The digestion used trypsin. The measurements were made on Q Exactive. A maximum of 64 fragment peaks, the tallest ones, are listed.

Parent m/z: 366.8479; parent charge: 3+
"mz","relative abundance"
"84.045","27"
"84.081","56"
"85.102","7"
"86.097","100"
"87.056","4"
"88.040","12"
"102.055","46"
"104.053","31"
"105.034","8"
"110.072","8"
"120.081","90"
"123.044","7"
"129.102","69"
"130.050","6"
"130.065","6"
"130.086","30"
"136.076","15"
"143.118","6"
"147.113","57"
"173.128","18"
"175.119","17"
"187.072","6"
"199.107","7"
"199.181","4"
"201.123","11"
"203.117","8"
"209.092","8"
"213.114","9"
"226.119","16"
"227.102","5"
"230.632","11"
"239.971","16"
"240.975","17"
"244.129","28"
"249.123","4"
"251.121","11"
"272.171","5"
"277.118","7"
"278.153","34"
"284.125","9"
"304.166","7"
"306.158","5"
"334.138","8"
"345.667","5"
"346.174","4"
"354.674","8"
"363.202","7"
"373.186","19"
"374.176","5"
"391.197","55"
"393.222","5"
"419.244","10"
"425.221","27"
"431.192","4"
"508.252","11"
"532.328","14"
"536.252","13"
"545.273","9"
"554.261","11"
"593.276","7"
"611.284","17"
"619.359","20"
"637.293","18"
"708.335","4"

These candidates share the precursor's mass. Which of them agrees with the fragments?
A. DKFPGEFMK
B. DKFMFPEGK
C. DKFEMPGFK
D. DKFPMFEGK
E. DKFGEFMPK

A, DKFPGEFMK. Tally of matched b and y ions: 11 for A, 5 for B, 5 for C, 6 for D and 5 for E.

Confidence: high
Peak annotations:
ion	m/z
imm E-H2O	84.045
imm K-NH3	84.081
a1	88.040
imm E	102.055
imm M	104.053
imm F	120.081
y1-H2O	129.102
y1-NH3	130.086
y1	147.113
internal GE	187.072
y3²⁺	213.114
b2-H2O	226.119
b2-NH3	227.102
b2	244.129
internal EF-CO	249.123
internal EF	277.118
y2	278.153
internal PGE	284.125
internal GEF	334.138
y6-H2O²⁺	345.667
y6²⁺	354.674
a3	363.202
b3-H2O	373.186
b3	391.197
y3	425.221
internal FPGE	431.192
y4-H2O	536.252
b5	545.273
y4	554.261
y5-H2O	593.276
y5	611.284
y6	708.335